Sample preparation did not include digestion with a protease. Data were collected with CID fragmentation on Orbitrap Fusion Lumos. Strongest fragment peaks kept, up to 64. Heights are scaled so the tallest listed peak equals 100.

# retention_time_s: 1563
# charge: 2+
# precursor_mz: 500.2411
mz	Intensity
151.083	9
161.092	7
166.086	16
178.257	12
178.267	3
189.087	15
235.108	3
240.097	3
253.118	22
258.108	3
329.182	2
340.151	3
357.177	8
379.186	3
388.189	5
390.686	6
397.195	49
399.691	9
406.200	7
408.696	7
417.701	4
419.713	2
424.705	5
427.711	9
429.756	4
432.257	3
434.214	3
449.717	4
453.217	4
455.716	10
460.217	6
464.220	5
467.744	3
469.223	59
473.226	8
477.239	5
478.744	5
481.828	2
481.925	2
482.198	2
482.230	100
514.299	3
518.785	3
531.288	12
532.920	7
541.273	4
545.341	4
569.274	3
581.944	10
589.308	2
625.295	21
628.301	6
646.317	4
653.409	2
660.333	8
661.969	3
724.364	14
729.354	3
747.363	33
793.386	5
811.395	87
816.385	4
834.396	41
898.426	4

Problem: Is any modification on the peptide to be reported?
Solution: No.

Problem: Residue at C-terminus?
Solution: F (phenylalanine).

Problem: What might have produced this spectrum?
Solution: TSSVRESSF
Probability: 99%

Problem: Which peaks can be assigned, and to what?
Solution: a2 at 161.092, y1 at 166.086, b2 at 189.087, y2-H2O at 235.108, y2 at 253.118, b3-H2O at 258.108, y3 at 340.151, b4-H2O at 357.177, y7-H2O++ at 397.195, y7++ at 406.200, b8-H2O++ at 408.696, b8++ at 417.701, y8++ at 449.717, int RESS at 460.217, b5 at 531.288, y5 at 625.295, b6 at 660.333, y6 at 724.364, b7-H2O at 729.354, b7 at 747.363, y7-H2O at 793.386, y7 at 811.395, b8-H2O at 816.385, b8 at 834.396, y8 at 898.426